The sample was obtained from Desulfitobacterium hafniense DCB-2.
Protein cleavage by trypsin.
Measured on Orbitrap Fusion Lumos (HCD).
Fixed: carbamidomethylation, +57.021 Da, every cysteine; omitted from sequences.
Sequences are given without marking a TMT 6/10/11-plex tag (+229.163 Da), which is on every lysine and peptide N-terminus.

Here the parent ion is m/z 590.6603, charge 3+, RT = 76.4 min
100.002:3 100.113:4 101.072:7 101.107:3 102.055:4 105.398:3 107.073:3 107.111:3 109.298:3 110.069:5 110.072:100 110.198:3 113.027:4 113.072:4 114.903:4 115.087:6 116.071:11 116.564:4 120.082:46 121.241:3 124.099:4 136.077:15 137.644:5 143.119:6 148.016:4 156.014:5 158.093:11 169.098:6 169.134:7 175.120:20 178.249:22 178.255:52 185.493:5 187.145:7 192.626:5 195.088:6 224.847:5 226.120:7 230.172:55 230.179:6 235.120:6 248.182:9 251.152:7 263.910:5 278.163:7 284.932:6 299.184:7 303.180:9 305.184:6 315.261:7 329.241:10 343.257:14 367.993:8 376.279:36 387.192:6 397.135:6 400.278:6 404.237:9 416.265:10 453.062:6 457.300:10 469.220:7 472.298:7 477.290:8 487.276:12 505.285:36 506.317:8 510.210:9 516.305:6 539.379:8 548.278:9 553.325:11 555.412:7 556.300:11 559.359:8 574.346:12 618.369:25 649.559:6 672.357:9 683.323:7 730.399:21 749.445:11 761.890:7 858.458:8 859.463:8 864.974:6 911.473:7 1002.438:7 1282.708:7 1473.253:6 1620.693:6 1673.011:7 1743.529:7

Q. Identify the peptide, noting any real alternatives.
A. IGGGTDQVM(ox)IHIAGR
Posterior probability: 0.99

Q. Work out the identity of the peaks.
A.
Imm-Q	101.072
Imm-H	110.072
y1-17	158.093
y1	175.120
cleaved tag	230.172
y3	303.180
a1	315.261
b1	343.257
b2	400.278
y4	416.265
b3	457.300
y5	553.325
b6	730.399
y7-64	749.445
b7	858.458
b7+i	859.463